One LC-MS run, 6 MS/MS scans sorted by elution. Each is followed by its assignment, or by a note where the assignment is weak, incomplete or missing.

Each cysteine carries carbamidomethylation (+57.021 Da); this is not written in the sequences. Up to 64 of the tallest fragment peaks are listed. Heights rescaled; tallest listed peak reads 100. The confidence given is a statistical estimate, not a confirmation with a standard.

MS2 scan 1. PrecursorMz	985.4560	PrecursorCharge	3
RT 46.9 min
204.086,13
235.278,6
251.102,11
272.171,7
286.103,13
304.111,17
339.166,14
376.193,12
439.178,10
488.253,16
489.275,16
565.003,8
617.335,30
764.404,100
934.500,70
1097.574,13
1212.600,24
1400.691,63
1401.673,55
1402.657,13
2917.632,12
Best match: GYNTRATNYNAGDRSTDYGIFQINSR
Confidence: probable, 90%
PTMs: none
Bonds covered: 8 of 25
Organism: Homo sapiens
Measured neutral mass: 2953.346 Da
Residues the ladder does not order: G1-R14, S15-T16, G19-I20, N24-R26
Matched peaks:
mz,ion
376.19,y(3)
489.28,y(4)
617.34,y(5)
764.40,y(6)
934.50,y(8)
1097.57,y(9)
1212.60,y(10)
1400.69,y(12)
286.10,internal STD-H2O
304.11,internal STD

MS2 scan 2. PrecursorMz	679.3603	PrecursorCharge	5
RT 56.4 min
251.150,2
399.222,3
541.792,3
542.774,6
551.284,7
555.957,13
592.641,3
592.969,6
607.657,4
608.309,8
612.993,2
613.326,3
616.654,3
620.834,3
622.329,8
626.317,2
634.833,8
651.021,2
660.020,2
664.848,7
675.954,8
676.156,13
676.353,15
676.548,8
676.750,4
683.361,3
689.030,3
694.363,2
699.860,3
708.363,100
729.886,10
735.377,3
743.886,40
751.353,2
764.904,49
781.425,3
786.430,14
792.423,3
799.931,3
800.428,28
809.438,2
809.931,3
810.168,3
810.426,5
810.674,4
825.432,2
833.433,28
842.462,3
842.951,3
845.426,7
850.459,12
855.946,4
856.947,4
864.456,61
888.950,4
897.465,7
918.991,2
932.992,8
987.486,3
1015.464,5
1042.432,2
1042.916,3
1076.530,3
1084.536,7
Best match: RPPQFTRAQWFAIQHISLNPPRCTIAMR
Confidence: probable, 90%
PTMs: only the fixed ones
Bonds covered: 12 of 27
Organism: Homo sapiens
Measured neutral mass: 3391.765 Da
Residues the ladder does not order: R1-Q9, P20-R22, C23-R28
Matched peaks:
mz,ion
751.35,y(6)
551.28,y(9)(2+)
608.31,y(10)(2+)
664.85,y(11)(2+)
764.90,y(13)(2+)
833.43,y(14)(2+)
555.96,y(14)(3+)
897.47,y(15)(2+)
541.79,b(9)(2+)
634.83,b(10)(2+)
708.36,b(11)(2+)
743.89,b(12)(2+)
800.43,b(13)(2+)
864.46,b(14)(2+)
932.99,b(15)(2+)
622.33,b(15)(3+)
660.02,b(16)(3+)
689.03,b(17)(3+)
987.49,y(8)-NH3
1084.54,y(9)-NH3
542.77,y(9)-NH3(2+)
888.95,y(15)-NH3(2+)
626.32,b(10)-NH3(2+)
699.86,b(11)-NH3(2+)
735.38,b(12)-NH3(2+)
855.95,b(14)-NH3(2+)
675.95,precursor-NH3(5+)
251.15,internal HI
676.16,precursor-NH3(5+)+i
676.35,precursor-NH3(5+)+2i
676.55,precursor-NH3(5+)+3i

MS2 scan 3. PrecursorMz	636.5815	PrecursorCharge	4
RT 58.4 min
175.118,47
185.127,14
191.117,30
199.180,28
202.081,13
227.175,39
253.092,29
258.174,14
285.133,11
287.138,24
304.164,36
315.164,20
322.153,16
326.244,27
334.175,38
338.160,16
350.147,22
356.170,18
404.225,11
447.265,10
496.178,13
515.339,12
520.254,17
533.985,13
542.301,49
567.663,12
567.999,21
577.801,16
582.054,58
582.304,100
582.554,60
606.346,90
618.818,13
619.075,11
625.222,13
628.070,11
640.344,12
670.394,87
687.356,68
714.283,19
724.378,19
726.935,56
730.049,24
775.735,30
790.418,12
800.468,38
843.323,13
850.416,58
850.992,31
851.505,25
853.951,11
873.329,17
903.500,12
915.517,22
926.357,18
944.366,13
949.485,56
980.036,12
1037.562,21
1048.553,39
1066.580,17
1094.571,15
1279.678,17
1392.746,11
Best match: AFHDNEETFLKKYLYEIARR
Confidence: secure, 99%
PTMs: none
Bonds covered: 14 of 19
Organism: Homo sapiens
Measured neutral mass: 2542.297 Da
Residues the ladder does not order: D4-N5, Y13-L14, Y15-E16, I17-R19
Matched peaks:
mz,ion
175.12,y(1)
515.34,y(4)
258.17,y(4)(2+)
404.23,y(6)(2+)
542.30,y(8)(2+)
606.35,y(9)(2+)
670.39,y(10)(2+)
447.27,y(10)(3+)
726.94,y(11)(2+)
800.47,y(12)(2+)
533.99,y(12)(3+)
850.99,y(13)(2+)
567.66,y(13)(3+)
915.52,y(14)(2+)
980.04,y(15)(2+)
1094.57,y(17)(2+)
730.05,y(17)(3+)
775.74,y(18)(3+)
582.05,y(18)(4+)
618.82,y(19)(4+)
356.17,b(3)
714.28,b(6)
843.32,b(7)
944.37,b(8)
903.50,y(7)-NH3
338.16,b(3)-H2O
926.36,b(8)-H2O
191.12,a(2)
185.13,internal IA
253.09,internal HD
285.13,internal FH
496.18,internal HDNE
568.00,y(13)(3+)+i
582.30,y(18)(4+)+i
582.55,y(18)(4+)+2i

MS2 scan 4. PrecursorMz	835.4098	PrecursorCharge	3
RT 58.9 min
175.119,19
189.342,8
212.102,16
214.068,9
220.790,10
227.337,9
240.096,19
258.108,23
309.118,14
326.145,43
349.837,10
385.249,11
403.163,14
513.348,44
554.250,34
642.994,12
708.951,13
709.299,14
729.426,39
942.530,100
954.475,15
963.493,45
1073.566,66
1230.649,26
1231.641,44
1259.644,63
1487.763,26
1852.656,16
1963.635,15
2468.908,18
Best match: EQYGTPNNIDIWMGGVSEPLKR
Confidence: probable, 90%
PTMs: none
Bonds covered: 9 of 21
Organism: Homo sapiens
Measured neutral mass: 2503.208 Da
Residues the ladder does not order: E1-Q2, Y3-T5, P6-I9, D10-I11, G14-V16, S17-E18, P19-K21
Matched peaks:
mz,ion
175.12,y(1)
513.35,y(4)
729.43,y(6)
942.53,y(9)
1073.57,y(10)
1259.64,y(11)
1487.76,y(13)
963.49,y(17)(2+)
258.11,b(2)
954.48,y(17)-H2O(2+)
240.10,b(2)-H2O
403.16,b(3)-H2O
212.10,internal PN
326.15,internal PNN
554.25,internal PNNID

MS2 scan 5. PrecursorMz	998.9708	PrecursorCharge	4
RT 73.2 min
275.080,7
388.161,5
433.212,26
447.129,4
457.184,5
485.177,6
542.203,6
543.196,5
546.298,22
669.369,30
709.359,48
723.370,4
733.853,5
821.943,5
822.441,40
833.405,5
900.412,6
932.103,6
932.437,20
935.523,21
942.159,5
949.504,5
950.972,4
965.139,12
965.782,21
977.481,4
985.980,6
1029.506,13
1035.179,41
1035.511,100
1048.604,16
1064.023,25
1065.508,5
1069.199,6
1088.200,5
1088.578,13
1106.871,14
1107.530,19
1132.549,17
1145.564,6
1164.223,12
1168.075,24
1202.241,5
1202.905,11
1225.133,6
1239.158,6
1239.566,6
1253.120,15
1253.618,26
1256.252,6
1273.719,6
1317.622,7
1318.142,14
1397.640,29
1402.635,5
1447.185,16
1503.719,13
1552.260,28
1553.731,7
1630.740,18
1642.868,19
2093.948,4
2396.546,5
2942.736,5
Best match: GGICNGDGGTPLVCEGLAHGVASFSLGPCGRGPDFFTRV picked at isotope +1
Confidence: favoured, 65%
Runners-up: GGICN[+0.9840]GDGGTPLVCEGLAHGVASFSLGPCGRGPDFFTRV [outside chance, 20%]
Organism: Homo sapiens
Measured neutral mass: 3991.854 Da (M+1 peak)
Matched peaks (best match):
mz,ion
669.37,y(5)
833.41,y(15)(2+)
985.98,y(18)(2+)
1035.51,y(19)(2+)
1064.02,y(20)(2+)
1132.55,y(21)(2+)
1168.08,y(22)(2+)
1253.12,y(24)(2+)
1317.62,y(25)(2+)
1397.64,y(26)(2+)
932.10,y(26)(3+)
1447.19,y(27)(2+)
965.14,y(27)(3+)
1503.72,y(28)(2+)
1552.26,y(29)(2+)
1035.18,y(29)(3+)
1106.87,y(32)(3+)
1164.22,y(34)(3+)
1202.24,y(35)(3+)
388.16,b(4)
977.48,y(18)-NH3(2+)
485.18,b(5)-NH3
542.20,b(6)-NH3
275.08,internal CN
447.13,internal CNGD
932.44,y(26)(3+)+i
1253.62,y(24)(2+)+i

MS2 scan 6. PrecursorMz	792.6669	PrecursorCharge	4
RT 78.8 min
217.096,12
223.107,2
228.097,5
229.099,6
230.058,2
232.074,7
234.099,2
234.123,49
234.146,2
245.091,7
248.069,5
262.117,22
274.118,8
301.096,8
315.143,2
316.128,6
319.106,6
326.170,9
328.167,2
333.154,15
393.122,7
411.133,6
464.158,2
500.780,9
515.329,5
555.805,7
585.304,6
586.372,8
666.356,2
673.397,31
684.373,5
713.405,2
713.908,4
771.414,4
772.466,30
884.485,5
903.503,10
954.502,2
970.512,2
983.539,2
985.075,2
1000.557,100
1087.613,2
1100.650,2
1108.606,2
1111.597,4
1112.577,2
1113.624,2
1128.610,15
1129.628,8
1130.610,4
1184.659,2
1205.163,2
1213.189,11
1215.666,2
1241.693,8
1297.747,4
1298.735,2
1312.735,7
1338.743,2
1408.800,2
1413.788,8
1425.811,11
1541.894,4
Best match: NFACSYPLDMKVSLKTALQPMVSALNIR
Confidence: secure, 99%
PTMs: only the fixed ones
Bonds covered: 15 of 27
Organism: Homo sapiens
Measured neutral mass: 3166.638 Da
Residues the ladder does not order: N1-F2, C4-Y6, P7-M10, K11-L14, L25-R28
Matched peaks:
mz,ion
515.33,y(4)
586.37,y(5)
673.40,y(6)
772.47,y(7)
903.50,y(8)
1000.56,y(9)
500.78,y(9)(2+)
1128.61,y(10)
1241.69,y(11)
1312.74,y(12)
1413.79,y(13)
1541.89,y(14)
985.08,y(18)(2+)
1213.19,y(22)(2+)
262.12,b(2)
333.15,b(3)
983.54,y(9)-NH3
1111.60,y(10)-NH3
555.81,y(10)-H2O(2+)
245.09,b(2)-NH3
315.14,b(3)-H2O
316.13,b(3)-NH3
234.12,a(2)
229.10,internal PM
230.06,internal CS-H2O
232.07,internal AC
248.07,internal CS
301.10,internal ACS-H2O
319.11,internal ACS
326.17,internal PLD
328.17,internal PMV
393.12,internal CSY-H2O
411.13,internal CSY
585.30,internal PLDMK
684.37,internal PLDMKV

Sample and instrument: The sample originates from Homo sapiens. Urine proteins processed on an MStern blot membrane plate, digested, analysed by LC-MS/MS on a Q Exactive with a 75 min gradient in DDA mode, 4 ul injection. Sample details: material: urine; method: MStern blot, Q Exactive, 75 min gradient, DDA. Acquired with HCD fragmentation.